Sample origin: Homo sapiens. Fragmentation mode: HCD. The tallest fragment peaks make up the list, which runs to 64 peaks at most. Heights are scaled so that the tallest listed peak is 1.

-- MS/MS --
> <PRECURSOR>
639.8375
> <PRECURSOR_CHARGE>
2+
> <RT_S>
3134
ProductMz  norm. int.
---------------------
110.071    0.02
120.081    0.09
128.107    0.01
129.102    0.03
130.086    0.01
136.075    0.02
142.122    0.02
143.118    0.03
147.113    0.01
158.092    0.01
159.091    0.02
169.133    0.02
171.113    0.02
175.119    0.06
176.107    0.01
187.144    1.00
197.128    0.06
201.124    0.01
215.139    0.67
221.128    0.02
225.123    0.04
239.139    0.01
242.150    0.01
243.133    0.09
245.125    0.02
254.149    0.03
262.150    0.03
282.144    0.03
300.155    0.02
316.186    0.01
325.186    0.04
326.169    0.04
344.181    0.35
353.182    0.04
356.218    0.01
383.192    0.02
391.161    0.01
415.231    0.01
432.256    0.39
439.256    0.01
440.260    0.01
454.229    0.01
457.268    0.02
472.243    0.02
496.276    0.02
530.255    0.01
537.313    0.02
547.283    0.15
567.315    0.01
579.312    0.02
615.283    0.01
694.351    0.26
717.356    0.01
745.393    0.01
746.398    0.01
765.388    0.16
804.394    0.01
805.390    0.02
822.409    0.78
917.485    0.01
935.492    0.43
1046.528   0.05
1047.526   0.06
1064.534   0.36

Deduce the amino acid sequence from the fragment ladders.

With a charge of 2+, the precursor at m/z 639.8375 amounts to 1277.660 Da as a neutral molecule.

With water plus a proton (19.018) as the starting point, the y ladder from the C-terminus reads:
y1 175.119: +156.101 = R
y2 262.150: +87.031 = S
y4 432.256: +170.106 = a gap consistent with A + V, or G + L/I
y5 547.283: +115.027 = D
y6 694.351: +147.068 = F
y7 765.388: +71.037 = A
y8 822.409: +57.021 = G
y9 935.492: +113.083 = L/I
y10 1064.534: +129.042 = E
Spacing between the final y ion and MH+: 214.13 = a gap consistent with L/I + T

b series from the N-terminal end, starting value H+ (1.007):
b2 215.139: +214.132 = a gap consistent with L/I + T
b3 344.181: +129.042 = E
b4 457.268: +113.087 = L/I

Result: [214.132 Da]ELGAFD[170.106 Da]SR, incomplete where a mass is shown. Leu and Ile weigh the same, so both are written L.

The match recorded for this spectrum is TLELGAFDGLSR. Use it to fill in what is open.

214.132 Da is TL, whose residues add up to 214.132.
170.106 Da is GL, whose residues add up to 170.106.
Its calculated mass is 1277.662 Da, and the precursor gives 1277.660.

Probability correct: 0.99
Identified fragments:
m/z 187.14: a_2
m/z 822.41: y_8
m/z 215.14: b_2
m/z 935.49: y_9
m/z 432.26: y_4
m/z 1064.53: y_10
m/z 344.18: b_3
m/z 694.35: y_6
m/z 765.39: y_7
m/z 547.28: y_5
m/z 120.08: imm F
m/z 243.13: LE internal
m/z 175.12: y_1
m/z 197.13: b_2-H2O
m/z 1047.53: y_10-H2O isotope
m/z 1046.53: y_10-H2O
m/z 225.12: LE-H2O internal
m/z 326.17: b_3-H2O
m/z 262.15: y_2
m/z 143.12: LG-CO internal
m/z 282.14: ELG-H2O internal
m/z 457.27: b_4
m/z 245.13: y_2-NH3
m/z 805.39: y_8-NH3
m/z 496.28: b_5-H2O
m/z 171.11: LG internal
m/z 300.16: ELG internal
m/z 201.12: LS internal
m/z 316.19: a_3
m/z 567.32: b_6-H2O
m/z 356.22: LEL internal
m/z 242.15: LGA internal
m/z 415.23: y_4-NH3
m/z 439.26: b_4-H2O
m/z 391.16: GAFD internal
m/z 804.39: y_8-H2O
m/z 158.09: y_1-NH3
m/z 917.49: y_9-H2O
m/z 530.26: y_5-NH3